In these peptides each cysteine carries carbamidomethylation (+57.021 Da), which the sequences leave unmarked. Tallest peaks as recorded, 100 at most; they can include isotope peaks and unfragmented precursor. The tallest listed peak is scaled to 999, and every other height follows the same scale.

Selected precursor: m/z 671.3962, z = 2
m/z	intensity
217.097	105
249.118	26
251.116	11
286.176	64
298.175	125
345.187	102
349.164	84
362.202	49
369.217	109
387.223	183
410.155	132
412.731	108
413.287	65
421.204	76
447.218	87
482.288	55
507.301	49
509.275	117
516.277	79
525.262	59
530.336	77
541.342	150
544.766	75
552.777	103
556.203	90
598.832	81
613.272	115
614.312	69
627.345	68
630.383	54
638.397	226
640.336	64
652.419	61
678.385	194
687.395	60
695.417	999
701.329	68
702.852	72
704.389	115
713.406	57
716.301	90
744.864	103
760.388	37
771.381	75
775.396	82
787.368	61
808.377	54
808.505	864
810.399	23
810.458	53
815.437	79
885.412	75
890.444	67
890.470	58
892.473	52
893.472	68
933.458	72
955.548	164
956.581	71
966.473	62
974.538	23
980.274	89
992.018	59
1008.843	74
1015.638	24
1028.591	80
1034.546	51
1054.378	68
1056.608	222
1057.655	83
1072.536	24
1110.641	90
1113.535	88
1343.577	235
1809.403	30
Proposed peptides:
- TALTFLGPPVVAR - 99%
Mods: none
Matched intensity: 40%
Cleavages seen: 6 of 12
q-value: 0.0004
Protein match: Dihydroorotate dehydrogenase (quinone), mitochondrial (Dhodh, O35435)
Organism: Mus musculus
Termini: one end was not made by the enzyme
Stretches of unproven order: T1-L3, P9-R13
Matched peaks:
b3	286.176
b4-H2O	369.217
b4	387.223
b5-H2O	516.277
y5	541.342
y6	638.397
y7-NH3	678.385
y7	695.417
b7	704.389
y8	808.505
y10	1056.608

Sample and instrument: Sample species: Mus musculus. Experimental condition: material: sperm from caudal epididymis; time: 8 weeks old; multiplexed genotypes: Tmem232 knockout and wild type. The digest was prepared with trypsin. Spectra from timsTOF Pro. Fragments with a clear isotope pattern were recalculated as singly charged ions.